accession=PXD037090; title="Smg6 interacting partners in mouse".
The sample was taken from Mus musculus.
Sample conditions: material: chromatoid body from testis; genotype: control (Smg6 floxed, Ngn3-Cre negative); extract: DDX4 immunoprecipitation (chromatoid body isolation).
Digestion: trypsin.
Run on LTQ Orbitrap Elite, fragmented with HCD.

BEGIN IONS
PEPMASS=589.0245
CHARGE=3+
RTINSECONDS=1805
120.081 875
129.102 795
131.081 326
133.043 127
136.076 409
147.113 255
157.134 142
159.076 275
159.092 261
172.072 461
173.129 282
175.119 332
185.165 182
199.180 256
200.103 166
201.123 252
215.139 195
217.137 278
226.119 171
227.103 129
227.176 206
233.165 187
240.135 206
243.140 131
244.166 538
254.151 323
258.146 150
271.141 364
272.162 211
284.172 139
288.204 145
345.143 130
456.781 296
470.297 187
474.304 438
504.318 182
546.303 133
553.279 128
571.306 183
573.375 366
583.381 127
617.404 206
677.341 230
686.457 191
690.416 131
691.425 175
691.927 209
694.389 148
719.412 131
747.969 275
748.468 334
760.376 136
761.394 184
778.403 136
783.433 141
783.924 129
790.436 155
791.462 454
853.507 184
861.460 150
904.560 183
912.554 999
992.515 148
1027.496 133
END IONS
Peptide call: GNVLLEKVPEIVSVLR [high]
Modified residues: none
Formula: C80H141N21O23
Calculated mass: 1764.0509 Da
Intensity explained: 31%
Bond coverage: 9 of 15
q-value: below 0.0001
Protein: Maestro heat-like repeat-containing protein family member 1 (Mroh1, E0CZ22)
Location: 1084-1099
Protein's organism: Mus musculus
Neutral mass: 1764.052 Da
Stretches of unproven order: G1-N2, L5-V8, P9-E10, S13-V14
Annotation: b2 = 172.072, y1 = 175.119, b3 = 271.141, y2 = 288.204, y8++ = 456.781, int. LEKV = 470.297, y4 = 474.304, y5 = 573.375, y6 = 686.457, y12++ = 691.425, y12++ isotope = 691.927, y13++ = 747.969, y13++ isotope = 748.468, b8 = 853.507, y8 = 912.554